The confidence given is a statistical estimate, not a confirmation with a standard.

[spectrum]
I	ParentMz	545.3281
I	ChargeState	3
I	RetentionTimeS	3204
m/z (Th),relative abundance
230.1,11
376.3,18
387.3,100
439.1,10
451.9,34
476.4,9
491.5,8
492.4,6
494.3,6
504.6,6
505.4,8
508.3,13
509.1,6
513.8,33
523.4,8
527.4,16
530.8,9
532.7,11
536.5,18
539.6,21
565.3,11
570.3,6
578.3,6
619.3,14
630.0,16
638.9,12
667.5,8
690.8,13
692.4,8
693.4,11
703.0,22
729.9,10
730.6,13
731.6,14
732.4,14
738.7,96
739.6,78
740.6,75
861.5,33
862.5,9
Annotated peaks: 376.3 (y1), 387.3 (b3(2+)), 451.9 (b4(2+)), 505.4 (y2), 508.3 (b5(2+)), 539.6 (precursor-18(3+)), 565.3 (b6(2+)), 619.3 (y3), 630.0 (b7(2+)), 667.5 (y7(2+)), 861.5 (y5), 862.5 (y5 13C)
Peptide call: [+229.1629]-AK[+229.1629]DELNEK[+229.1629] (very high, 99%)
PTMs: a TMT 6/10/11-plex tag on the N-terminus, a TMT 6/10/11-plex tag on K2 and a TMT 6/10/11-plex tag on K8; Bond coverage: 6 of 7; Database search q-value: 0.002; Observed mass: 1632.962 Da; Order not shown by the fragments: K2-D3

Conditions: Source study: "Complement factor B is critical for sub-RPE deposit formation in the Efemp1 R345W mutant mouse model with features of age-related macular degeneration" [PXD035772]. Source organism: Mus musculus. enzyme=trypsin. The instrument was Orbitrap Fusion Lumos, and the fragmentation method was CID. Fragments were measured at unit resolution, so match them within 0.5 m/z.